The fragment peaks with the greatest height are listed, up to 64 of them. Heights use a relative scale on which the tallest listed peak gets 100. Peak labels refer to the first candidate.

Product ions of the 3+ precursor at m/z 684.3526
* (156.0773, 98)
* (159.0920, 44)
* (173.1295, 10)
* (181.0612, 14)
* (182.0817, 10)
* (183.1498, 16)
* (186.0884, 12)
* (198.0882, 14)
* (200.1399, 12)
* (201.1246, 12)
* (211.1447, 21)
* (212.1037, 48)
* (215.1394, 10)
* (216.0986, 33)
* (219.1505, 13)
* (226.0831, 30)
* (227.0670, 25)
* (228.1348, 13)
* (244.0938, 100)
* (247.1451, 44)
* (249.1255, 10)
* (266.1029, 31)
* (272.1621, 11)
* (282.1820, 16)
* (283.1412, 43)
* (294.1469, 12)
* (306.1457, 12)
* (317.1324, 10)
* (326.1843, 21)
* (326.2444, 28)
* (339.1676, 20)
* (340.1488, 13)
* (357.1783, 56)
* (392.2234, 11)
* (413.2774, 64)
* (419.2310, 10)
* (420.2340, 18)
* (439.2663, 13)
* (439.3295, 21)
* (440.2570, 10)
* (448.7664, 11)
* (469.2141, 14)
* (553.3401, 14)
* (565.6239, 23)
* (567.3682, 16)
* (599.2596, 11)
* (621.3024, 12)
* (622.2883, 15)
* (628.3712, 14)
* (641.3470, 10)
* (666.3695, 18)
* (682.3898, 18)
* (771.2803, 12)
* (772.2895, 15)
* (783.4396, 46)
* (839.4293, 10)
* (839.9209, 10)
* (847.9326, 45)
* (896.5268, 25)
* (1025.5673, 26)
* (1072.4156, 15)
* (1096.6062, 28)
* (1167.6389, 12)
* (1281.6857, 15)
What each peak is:
m/z 156.0773: y(1)
m/z 183.1498: internal-LP-CO
m/z 186.0884: internal-NA
m/z 211.1447: internal-LP
m/z 212.1037: internal-PN
m/z 215.1394: internal-IT
m/z 216.0986: a(2)
m/z 226.0831: b(2)-H2O
m/z 227.0670: b(2)-NH3
m/z 244.0938: b(2)
m/z 283.1412: internal-PNA
m/z 326.1843: y(3)
m/z 339.1676: b(3)-H2O
m/z 340.1488: b(3)-NH3
m/z 357.1783: b(3)
m/z 392.2234: y(7)++
m/z 439.2663: y(4)
m/z 440.2570: y(8)-NH3++
m/z 448.7664: y(8)++
m/z 565.6239: y(16)+++
m/z 567.3682: y(5)
m/z 599.2596: internal-PNAMNA
m/z 621.3024: b(6)-H2O
m/z 622.2883: b(6)-NH3
m/z 641.3470: y(12)++
m/z 682.3898: y(6)
m/z 783.4396: y(7)
m/z 847.9326: y(16)++
m/z 896.5268: y(8)
m/z 1025.5673: y(9)
m/z 1096.6062: y(10)
m/z 1167.6389: y(11)
m/z 1281.6857: y(12)
Candidate: QDLPNAMNAAEITDKLGLH
Match confidence: 99%
Modified residues: none; Molecular formula: C87H143N25O30S; Calculated mass: 2050.0153 Da; Precursor error: +10.0 ppm; Matched intensity: 62%; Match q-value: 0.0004; From protein: ADP-ribosylation factor (NEMVEDRAFT_v1g242285, A7S214); Location: 128-146; Neutral mass: 2050.036 Da; Specificity: one end was not made by the enzyme; Stretches of unproven order: Q1-D2, P4-M7, G17-L18

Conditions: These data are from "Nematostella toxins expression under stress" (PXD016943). Derived from Nematostella vectensis. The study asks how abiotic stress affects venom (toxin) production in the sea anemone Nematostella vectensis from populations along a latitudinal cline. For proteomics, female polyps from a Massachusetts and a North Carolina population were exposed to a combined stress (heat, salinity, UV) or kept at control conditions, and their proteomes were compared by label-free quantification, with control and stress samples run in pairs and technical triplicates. Conditions of this sample: material: whole polyps (3 females pooled); strain: North Carolina population; treatment: control (20 °C, normal conditions). The digestion used trypsin. Acquisition: HCD on Q Exactive.